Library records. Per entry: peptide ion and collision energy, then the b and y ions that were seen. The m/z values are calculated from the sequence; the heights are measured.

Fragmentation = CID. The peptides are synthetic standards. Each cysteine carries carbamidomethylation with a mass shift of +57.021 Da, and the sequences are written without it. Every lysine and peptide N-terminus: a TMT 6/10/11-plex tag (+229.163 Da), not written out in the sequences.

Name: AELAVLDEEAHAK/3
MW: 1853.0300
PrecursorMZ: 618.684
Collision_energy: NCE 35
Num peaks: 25
292.690 45 y(3)^2
328.208 21 y(4)^2
376.276 61 y(1)
392.729 6 y(5)^2
430.250 9 b(2)
447.313 100 y(2)
457.251 27 y(6)^2
514.764 18 y(7)^2
543.334 27 b(3)
571.306 15 y(8)^2
584.372 67 y(3)
655.409 21 y(4)
656.359 12 y(10)^2
704.370 45 b(11)^2
712.901 6 y(11)^2
713.440 61 b(5)
739.888 45 b(12)^2
784.451 9 y(5)
826.524 39 b(6)
913.494 3 y(6)
941.551 45 b(7)
1028.521 6 y(7)
1070.593 12 b(8)
1199.636 12 b(9)
1270.673 30 b(10)

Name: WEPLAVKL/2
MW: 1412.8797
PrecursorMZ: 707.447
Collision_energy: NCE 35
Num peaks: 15
386.778 1 y(5)^2
416.250 13 b(1)
489.360 13 y(2)
499.826 2 y(7)^2
545.292 54 b(2)
588.428 12 y(3)
641.900 100 b(7)^2
642.345 60 b(3)
659.465 21 y(4)
755.429 7 b(4)
772.549 3 y(5)
826.466 7 b(5)
869.602 72 y(6)
925.534 11 b(6)
998.645 17 y(7)

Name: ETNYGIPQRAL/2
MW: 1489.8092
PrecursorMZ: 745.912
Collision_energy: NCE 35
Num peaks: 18
359.213 28 b(1)
459.264 4 y(8)^2
460.260 10 b(2)
487.299 6 y(4)
516.285 2 y(9)^2
574.303 16 b(3)
584.352 61 y(5)
644.846 6 b(9)^2
680.365 5 b(10)^2
697.436 13 y(6)
754.457 19 y(7)
794.388 35 b(5)
907.472 100 b(6)
917.520 12 y(8)
1004.525 2 b(7)
1031.563 18 y(9)
1132.584 39 b(8)
1288.685 2 b(9)

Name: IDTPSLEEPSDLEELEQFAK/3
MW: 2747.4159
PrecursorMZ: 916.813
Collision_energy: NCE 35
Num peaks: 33
343.254 6 b(1)
376.276 90 y(1)
447.313 71 y(2)
458.281 8 b(2)
547.308 4 y(7)^2
559.329 24 b(3)
594.381 59 y(3)
611.829 2 y(8)^2
656.382 4 b(4)
722.440 37 y(4)
725.885 6 y(10)^2
743.414 16 b(5)
769.401 8 y(11)^2
817.927 14 y(12)^2
851.482 43 y(5)
856.498 27 b(6)
882.449 10 y(13)^2
946.970 4 y(14)^2
964.567 10 y(6)
985.540 51 b(7)
1003.512 4 y(15)^2
1093.609 12 y(7)
1095.554 6 y(17)^2
1114.583 100 b(8)
1203.592 4 y(19)^2
1211.636 4 b(9)
1222.652 4 y(8)
1298.668 4 b(10)
1413.695 4 b(11)
1526.779 10 b(12)
1655.821 6 b(13)
1784.864 2 b(14)
1897.948 4 b(15)

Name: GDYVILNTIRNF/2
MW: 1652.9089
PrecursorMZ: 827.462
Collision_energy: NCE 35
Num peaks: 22
287.192 8 b(1)
402.219 100 b(2)
436.230 7 y(3)
545.324 3 y(9)^2
549.314 10 y(4)
565.282 38 b(3)
626.856 71 y(10)^2
650.362 9 y(5)
664.350 62 b(4)
684.370 3 y(11)^2
687.901 95 b(10)^2
744.922 9 b(11)^2
764.405 26 y(6)
777.434 69 b(5)
877.489 21 y(7)
890.518 32 b(6)
990.573 25 y(8)
1004.561 13 b(7)
1089.641 20 y(9)
1105.609 8 b(8)
1218.693 6 b(9)
1252.705 25 y(10)

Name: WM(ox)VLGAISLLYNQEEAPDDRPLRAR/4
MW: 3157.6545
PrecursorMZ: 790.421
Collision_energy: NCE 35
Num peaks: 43
306.701 2 y(5)^2
384.751 18 y(6)^2
416.250 22 b(1)
442.265 18 y(7)^2
475.580 2 y(12)^3
499.778 3 y(8)^2
515.341 3 y(4)
548.305 13 y(9)^2
556.280 3 y(14)^3
563.285 7 b(2)
583.823 20 y(10)^2
610.634 17 y(15)^3
612.394 5 y(5)
648.344 22 y(11)^2
662.353 15 b(3)
686.024 13 y(17)^3
712.866 18 y(12)^2
715.035 20 y(18)^3
752.729 15 y(19)^3
768.495 37 y(6)
775.437 38 b(4)
776.895 23 y(13)^2
795.415 2 y(21)^3
832.459 22 b(5)
833.916 37 y(14)^2
883.522 8 y(7)
903.496 38 b(6)
915.145 2 y(24)^3
915.448 100 y(15)^2
971.990 55 y(16)^2
995.522 5 b(24)^3
998.549 5 y(8)
1016.580 17 b(7)
1028.532 18 y(17)^2
1072.048 55 y(18)^2
1103.612 5 b(8)
1128.590 8 y(19)^2
1164.109 3 y(20)^2
1192.620 5 y(21)^2
1216.696 7 b(9)
1329.780 5 b(10)
1424.724 3 y(12)
1492.844 3 b(11)

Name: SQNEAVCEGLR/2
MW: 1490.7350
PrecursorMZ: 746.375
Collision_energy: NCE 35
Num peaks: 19
288.203 1 y(2)
317.202 20 b(1)
345.224 64 y(3)
445.261 17 b(2)
474.267 9 y(4)
559.304 24 b(3)
634.298 37 y(5)
688.346 85 b(4)
733.366 17 y(6)
759.383 55 b(5)
804.403 71 y(7)
858.452 100 b(6)
933.446 21 y(8)
1018.482 27 b(7)
1047.489 34 y(9)
1147.525 80 b(8)
1175.547 22 y(10)
1204.547 36 b(9)
1317.631 50 b(10)

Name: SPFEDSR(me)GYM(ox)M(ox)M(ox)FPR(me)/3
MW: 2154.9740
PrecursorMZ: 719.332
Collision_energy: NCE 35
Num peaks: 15
317.202 2 b(1)
531.775 1 b(7)^2
580.291 3 y(4)
632.785 2 y(9)^2
641.817 1 b(9)^2
676.301 100 y(10)^2
690.366 3 b(4)
733.815 2 y(11)^2
805.393 48 b(5)
862.370 3 b(12)^2
871.870 1 y(13)^2
920.397 4 y(14)^2
935.904 4 b(13)^2
984.431 1 b(14)^2
1037.425 2 y(7)

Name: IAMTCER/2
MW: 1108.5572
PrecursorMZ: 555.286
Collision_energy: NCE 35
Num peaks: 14
175.119 19 y(1)
304.162 7 y(2)
343.254 42 b(1)
348.644 1 y(5)^2
384.162 2 y(6)^2
414.291 31 b(2)
464.192 11 y(3)
545.332 57 b(3)
565.240 10 y(4)
646.380 37 b(4)
696.280 22 y(5)
767.317 100 y(6)
806.410 22 b(5)
935.453 55 b(6)

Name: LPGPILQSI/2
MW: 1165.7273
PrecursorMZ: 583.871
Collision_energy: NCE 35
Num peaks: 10
219.134 15 y(2)
343.254 92 b(1)
347.193 17 y(3)
460.277 21 y(4)
497.328 6 b(3)
670.413 4 y(6)
707.465 60 b(5)
820.549 50 b(6)
824.488 100 y(8)
948.608 46 b(7)

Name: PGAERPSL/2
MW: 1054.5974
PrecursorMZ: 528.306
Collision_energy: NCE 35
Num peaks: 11
316.187 4 y(3)
370.716 20 b(5)^2
384.244 2 b(2)
455.282 6 b(3)
462.759 7 b(7)^2
472.288 100 y(4)
584.324 9 b(4)
601.330 4 y(5)
672.367 1 y(6)
729.389 3 y(7)
740.425 3 b(5)

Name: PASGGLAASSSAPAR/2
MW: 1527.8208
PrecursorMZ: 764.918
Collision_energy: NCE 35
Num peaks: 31
246.156 2 y(2)
327.223 8 b(1)
343.209 25 y(3)
373.693 2 y(8)^2
398.260 61 b(2)
409.212 1 y(9)^2
414.246 15 y(4)
485.292 45 b(3)
501.278 19 y(5)
522.775 2 y(12)^2
542.314 23 b(4)
566.291 2 y(13)^2
588.310 21 y(6)
599.335 69 b(5)
675.342 41 y(7)
712.419 87 b(6)
746.379 100 y(8)
783.456 61 b(7)
817.416 67 y(9)
854.493 64 b(8)
930.500 25 y(10)
941.525 27 b(9)
987.522 41 y(11)
1028.557 12 b(10)
1044.543 92 y(12)
1115.589 28 b(11)
1131.575 99 y(13)
1186.627 59 b(12)
1202.612 44 y(14)
1283.679 5 b(13)
1354.716 41 b(14)

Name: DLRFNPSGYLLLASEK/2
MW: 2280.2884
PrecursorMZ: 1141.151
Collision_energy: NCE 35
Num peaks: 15
376.276 3 y(1)
592.350 3 y(3)
663.387 4 y(4)
753.419 1 b(11)^2
776.472 2 y(5)
875.494 2 b(5)
889.556 3 y(6)
953.517 1 b(15)^2
969.057 100 y(15)^2
1002.640 2 y(7)
1406.809 3 y(11)
1505.831 1 b(11)
1618.915 1 b(12)
1689.953 2 b(13)
1906.027 1 b(15)